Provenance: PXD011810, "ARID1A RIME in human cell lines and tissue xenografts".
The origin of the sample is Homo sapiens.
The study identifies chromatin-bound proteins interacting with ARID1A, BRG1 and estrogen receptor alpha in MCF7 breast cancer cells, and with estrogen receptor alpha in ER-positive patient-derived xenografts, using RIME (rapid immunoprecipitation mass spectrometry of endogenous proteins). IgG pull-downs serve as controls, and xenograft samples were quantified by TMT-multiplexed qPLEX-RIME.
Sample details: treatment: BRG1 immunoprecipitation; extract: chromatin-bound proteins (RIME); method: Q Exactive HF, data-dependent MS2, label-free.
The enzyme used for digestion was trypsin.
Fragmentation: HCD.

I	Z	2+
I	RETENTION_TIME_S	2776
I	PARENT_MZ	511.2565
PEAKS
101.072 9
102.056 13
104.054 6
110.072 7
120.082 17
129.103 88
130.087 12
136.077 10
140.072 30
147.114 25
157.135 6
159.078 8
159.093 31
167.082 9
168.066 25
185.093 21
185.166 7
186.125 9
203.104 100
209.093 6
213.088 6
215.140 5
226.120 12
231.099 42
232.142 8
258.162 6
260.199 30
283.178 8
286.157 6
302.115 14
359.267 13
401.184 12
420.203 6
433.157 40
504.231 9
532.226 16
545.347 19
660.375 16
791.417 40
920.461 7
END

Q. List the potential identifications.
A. TEMDWVLK
Confidence: 99%

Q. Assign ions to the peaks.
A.
a2: 203.104
y1-H2O: 129.103
b2: 231.099
internal MDW: 433.157
y6: 791.417
immonium W: 159.093
y2: 260.199
y1: 147.114
y4: 545.347
y5: 660.375
internal MDWV: 532.226
internal DW: 302.115
y3: 359.267
immonium E: 102.056
internal DWV: 401.184
y1-NH3: 130.087
y7: 920.461
internal WV: 286.157
b2-H2O: 213.088
immonium M: 104.054
internal WV-CO: 258.162

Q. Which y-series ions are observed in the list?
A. y1, y2, y3, y4, y5, y6 and y7.

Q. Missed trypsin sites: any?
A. The peptide contains none.

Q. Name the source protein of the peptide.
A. Heterogeneous nuclear ribonucleoprotein F (HNRNPF, P52597), residues 91 to 98.

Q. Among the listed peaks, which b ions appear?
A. b2.